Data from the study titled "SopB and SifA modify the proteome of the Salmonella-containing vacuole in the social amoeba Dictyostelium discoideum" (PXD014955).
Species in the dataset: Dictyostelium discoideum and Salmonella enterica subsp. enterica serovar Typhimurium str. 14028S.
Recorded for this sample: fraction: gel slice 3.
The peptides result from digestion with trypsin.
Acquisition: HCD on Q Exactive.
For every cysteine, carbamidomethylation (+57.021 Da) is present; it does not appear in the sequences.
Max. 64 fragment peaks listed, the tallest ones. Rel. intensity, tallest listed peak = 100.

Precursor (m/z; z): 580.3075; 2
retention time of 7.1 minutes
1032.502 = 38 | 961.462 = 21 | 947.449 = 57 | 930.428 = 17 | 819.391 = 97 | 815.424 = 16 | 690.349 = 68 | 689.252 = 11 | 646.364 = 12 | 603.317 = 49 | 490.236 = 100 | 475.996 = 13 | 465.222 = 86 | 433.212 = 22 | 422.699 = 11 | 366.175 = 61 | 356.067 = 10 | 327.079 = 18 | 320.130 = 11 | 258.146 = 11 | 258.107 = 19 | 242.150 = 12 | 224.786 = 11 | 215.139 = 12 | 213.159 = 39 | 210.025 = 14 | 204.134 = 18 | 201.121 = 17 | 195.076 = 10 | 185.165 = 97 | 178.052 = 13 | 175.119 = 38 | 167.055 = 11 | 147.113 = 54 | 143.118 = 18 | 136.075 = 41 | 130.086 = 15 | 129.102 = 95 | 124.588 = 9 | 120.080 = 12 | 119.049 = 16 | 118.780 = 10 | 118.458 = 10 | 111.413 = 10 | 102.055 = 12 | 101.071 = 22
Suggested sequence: VLQESLGGNSR
Confidence: 0.99
Lower-ranked matches: none
Formula: C47H82N16O18
Intensity explained: 55%
Bond coverage: 7 of 10
Organism: Dictyostelium discoideum
Residues the ladder does not order: V1-L2, G8-S10
Annotated peaks: 175.12 = y1, 433.21 = y4, 490.24 = y5, 603.32 = y6, 690.35 = y7, 819.39 = y8, 947.45 = y9, 213.16 = b2, 930.43 = y9-NH3, 465.22 = y9-H2O^2, 185.17 = a2, 201.12 = internal SL, 242.15 = internal LQ, 258.11 = internal QE, 101.07 = imm(Q), 102.06 = imm(E)